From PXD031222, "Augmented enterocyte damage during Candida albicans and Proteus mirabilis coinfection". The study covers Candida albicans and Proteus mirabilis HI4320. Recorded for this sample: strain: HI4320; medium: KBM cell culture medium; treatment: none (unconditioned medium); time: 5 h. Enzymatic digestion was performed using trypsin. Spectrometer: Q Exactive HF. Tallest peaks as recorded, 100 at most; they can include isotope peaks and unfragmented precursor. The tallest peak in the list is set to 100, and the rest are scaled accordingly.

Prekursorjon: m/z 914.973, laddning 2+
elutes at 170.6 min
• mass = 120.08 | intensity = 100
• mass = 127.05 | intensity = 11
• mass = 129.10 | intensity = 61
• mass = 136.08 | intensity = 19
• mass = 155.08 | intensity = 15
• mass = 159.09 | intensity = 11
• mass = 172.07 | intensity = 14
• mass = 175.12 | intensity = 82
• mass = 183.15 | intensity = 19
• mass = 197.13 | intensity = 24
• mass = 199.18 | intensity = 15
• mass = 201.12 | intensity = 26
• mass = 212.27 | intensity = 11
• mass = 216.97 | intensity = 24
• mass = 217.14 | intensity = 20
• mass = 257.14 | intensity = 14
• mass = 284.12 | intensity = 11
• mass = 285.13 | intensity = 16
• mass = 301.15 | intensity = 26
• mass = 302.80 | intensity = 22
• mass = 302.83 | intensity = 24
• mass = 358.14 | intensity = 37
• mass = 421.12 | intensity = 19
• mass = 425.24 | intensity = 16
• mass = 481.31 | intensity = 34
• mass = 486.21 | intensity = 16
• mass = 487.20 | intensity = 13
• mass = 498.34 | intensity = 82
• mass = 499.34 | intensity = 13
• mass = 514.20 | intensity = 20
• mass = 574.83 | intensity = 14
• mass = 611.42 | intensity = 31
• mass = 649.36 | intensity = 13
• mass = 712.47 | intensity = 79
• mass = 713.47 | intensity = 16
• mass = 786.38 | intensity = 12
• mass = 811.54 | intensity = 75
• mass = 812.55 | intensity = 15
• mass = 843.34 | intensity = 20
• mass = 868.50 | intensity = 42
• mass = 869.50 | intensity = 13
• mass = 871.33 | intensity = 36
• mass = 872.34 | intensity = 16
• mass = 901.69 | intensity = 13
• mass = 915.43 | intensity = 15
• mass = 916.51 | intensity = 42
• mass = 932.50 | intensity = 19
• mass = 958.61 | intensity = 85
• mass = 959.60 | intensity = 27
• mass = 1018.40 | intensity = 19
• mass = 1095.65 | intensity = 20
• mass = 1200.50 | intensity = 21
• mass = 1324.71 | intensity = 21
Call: C(pyrocam)LTFGGDHFVTLPLLR [medium]
Measured neutral mass: 1827.931 Da
Assignments: 120.08 imm. F; 175.12 y(1); 201.12 internal VT; 257.14 internal HF-CO; 285.13 internal HF; 358.14 b(3); 481.31 y(4)-NH3; 487.20 b(4)-H2O; 498.34 y(4); 499.34 y(4) isotope; 611.42 y(5); 712.47 y(6); 713.47 y(6) isotope; 811.54 y(7); 812.55 y(7) isotope; 843.34 a(8); 871.33 b(8); 872.34 b(8) isotope; 958.61 y(8); 1018.40 b(9); 1095.65 y(9); 1200.50 b(11)-H2O; 1324.71 y(12)